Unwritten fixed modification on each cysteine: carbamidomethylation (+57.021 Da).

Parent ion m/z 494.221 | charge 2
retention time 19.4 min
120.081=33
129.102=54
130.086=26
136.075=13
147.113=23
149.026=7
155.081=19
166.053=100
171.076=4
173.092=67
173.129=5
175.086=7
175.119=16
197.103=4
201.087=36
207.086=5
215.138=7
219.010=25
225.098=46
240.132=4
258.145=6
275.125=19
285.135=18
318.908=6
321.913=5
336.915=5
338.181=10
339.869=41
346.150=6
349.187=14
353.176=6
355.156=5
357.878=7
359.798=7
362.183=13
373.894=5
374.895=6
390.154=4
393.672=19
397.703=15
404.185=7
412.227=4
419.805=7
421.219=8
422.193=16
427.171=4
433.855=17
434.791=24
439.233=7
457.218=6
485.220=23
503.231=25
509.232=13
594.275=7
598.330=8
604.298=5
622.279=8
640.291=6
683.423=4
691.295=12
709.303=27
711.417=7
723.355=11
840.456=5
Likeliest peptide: AEFHHSIM(ox)
P(correct): 99%
Backbone bonds with an ion: 6 of 7
Source protein: Desmoglein-1 (DSG1, Q02413)
Residues: 355-362
Neutral mass: 986.427 Da
Peptide ends: one end was not made by the enzyme
Order not shown by the fragments: A1-E2
Fragment matches: imm(F) (120.081) | y1 (166.053) | a2 (173.092) | b2 (201.087) | y2-CH4SO (215.138) | int. HSI (338.181) | b6-H2O^2+ (346.150) | b6^2+ (355.156) | int. FHH (422.193) | y4-CH4SO (439.233) | a4 (457.218) | b4 (485.220) | y4 (503.231) | b5 (622.279) | y5 (640.291) | b6-H2O (691.295) | b6 (709.303) | y6-CH4SO (723.355)

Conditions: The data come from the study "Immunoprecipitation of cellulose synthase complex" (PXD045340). The biological source of the sample is Arabidopsis thaliana. Sample conditions: material: seedlings; genotype: expressing LTi6b-GFP; treatment: control bait LTi6b-GFP; time: 10 days old; extract: GFP-Trap immunoprecipitation, on-bead trypsin digest. The proteins had been digested by trypsin. Fragmentation by HCD; spectra measured on Q Exactive.